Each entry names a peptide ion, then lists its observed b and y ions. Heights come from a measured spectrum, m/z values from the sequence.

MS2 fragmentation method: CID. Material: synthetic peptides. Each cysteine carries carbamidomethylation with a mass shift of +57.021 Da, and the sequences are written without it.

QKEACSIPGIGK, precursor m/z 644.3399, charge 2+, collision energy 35
204.134	7	y2
257.161	3	b2
317.218	1	y3
374.240	5	y4
386.203	5	b3
451.742	1	y9++
457.241	2	b4
457.724	3	b8++
471.293	100	y5
486.234	1	b9++
516.263	3	y10++
542.776	5	b10++
571.287	6	b11++
580.311	11	y11++
584.377	6	y6
617.271	4	b5
671.409	13	y7
704.303	1	b6
817.387	23	b7
831.439	13	y8
902.476	17	y9
914.440	2	b8
971.461	1	b9
1031.519	29	y10
1084.546	11	b10
1141.567	4	b11
1159.614	3	y11

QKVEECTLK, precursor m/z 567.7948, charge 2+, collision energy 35
521.275	33	y4
650.318	33	y5
779.360	33	y6
878.429	100	y7

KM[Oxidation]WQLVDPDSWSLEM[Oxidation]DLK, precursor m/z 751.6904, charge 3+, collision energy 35
260.197	4	y2
276.138	1	b2
352.183	4	b5++
375.224	6	y3
401.718	6	b6++
426.213	3	y7++
459.231	7	b7++
462.217	3	b3
507.758	2	b8++
519.252	13	y8++
522.259	15	y4
562.768	7	y9++
565.271	3	b9++
590.276	9	b4
608.787	16	b10++
620.282	2	y10++
651.302	54	y5
668.808	100	y11++
701.827	61	b11++
703.360	38	b5
726.322	65	y12++
764.386	32	y6
775.856	6	y13++
801.885	19	b13++
802.428	68	b6
832.398	8	y14++
851.418	74	y7
866.406	22	b14++
896.427	5	y15++
917.455	59	b7
939.924	10	b15++
989.467	8	y16++
997.437	19	b16++
1014.508	2	b8
1037.497	13	y8
1053.979	74	b17++
1062.984	3	y17++
1124.529	5	y9
1129.535	8	b9
1216.567	9	b10
1239.556	2	y10
1336.609	9	y11
1402.646	2	b11
1451.636	12	y12

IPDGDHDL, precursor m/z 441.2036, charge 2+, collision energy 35
211.144	3	b2
247.129	3	y2
326.171	1	b3
375.656	17	b7++
384.188	2	y3
384.662	100	y7++
556.236	3	y5
635.278	3	b6
671.263	13	y6
750.305	2	b7
768.316	25	y7

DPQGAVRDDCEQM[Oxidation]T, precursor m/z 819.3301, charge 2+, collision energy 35
267.101	3	y2
395.159	4	y3
398.167	1	b4
469.204	7	b5
524.202	2	y4
557.733	1	b10++
568.273	15	b6
585.232	3	y9++
622.254	1	b11++
649.261	2	y11++
684.233	7	y5
686.283	19	b12++
713.290	14	y12++
724.374	16	b7
759.801	100	b13++
761.817	14	y13++
799.260	4	y6
839.401	8	b8
914.287	5	y7
954.428	13	b9
1070.388	23	y8
1114.458	11	b10
1169.456	11	y9
1240.493	4	y10
1243.501	18	b11
1297.515	10	y11
1371.559	20	b12

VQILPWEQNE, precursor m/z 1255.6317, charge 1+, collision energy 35
705.284	1	y5
737.434	4	b6
802.337	100	y6
866.477	10	b7
915.421	26	y7
994.536	12	b8
1028.505	7	y8
1108.579	8	b9

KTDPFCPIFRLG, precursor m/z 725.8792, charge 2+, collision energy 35
230.150	1	b2
345.177	26	b3
431.734	2	y7++
492.293	6	y4
553.771	13	b9++
589.298	3	b5
605.377	2	y5
611.308	3	y10++
631.821	11	b10++
661.832	2	y11++
688.363	10	b11++
702.430	35	y6
749.329	5	b6
862.460	15	y7
959.466	3	b8
1009.529	5	y8
1106.534	100	b9
1221.609	13	y10
1322.656	12	y11